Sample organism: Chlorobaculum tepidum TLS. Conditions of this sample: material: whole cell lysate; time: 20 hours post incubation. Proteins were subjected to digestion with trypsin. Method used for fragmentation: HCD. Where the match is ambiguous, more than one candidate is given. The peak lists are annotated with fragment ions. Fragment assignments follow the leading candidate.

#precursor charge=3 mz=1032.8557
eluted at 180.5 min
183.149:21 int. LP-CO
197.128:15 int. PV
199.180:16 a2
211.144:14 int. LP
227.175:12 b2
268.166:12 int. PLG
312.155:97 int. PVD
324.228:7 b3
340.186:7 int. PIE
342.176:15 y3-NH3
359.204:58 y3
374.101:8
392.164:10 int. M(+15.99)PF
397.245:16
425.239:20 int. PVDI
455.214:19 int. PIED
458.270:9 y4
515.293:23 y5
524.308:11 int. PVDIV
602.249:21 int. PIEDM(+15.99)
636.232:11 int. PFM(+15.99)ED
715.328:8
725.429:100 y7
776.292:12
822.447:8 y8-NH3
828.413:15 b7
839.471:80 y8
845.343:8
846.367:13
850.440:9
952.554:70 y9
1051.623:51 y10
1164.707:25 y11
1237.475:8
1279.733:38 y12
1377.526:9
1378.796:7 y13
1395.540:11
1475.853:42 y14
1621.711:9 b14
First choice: ILPIEDM(+15.99)PFM(+15.99)EDGTPVDIVLNPLGVPSR
Certainty: 0.99
Modifications: oxidation on M7 and oxidation on M10
Monoisotopic mass: 3095.5559 Da
Precursor error: -3.4 ppm
Backbone bonds with an ion: 14 of 27
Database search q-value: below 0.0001
Source protein: DNA-directed RNA polymerase subunit beta (rpoB, Q8KG15)
Position in protein: 1092-1119
Stretches of unproven order: I4-M7, P8-T14, P22-L23, P26-R28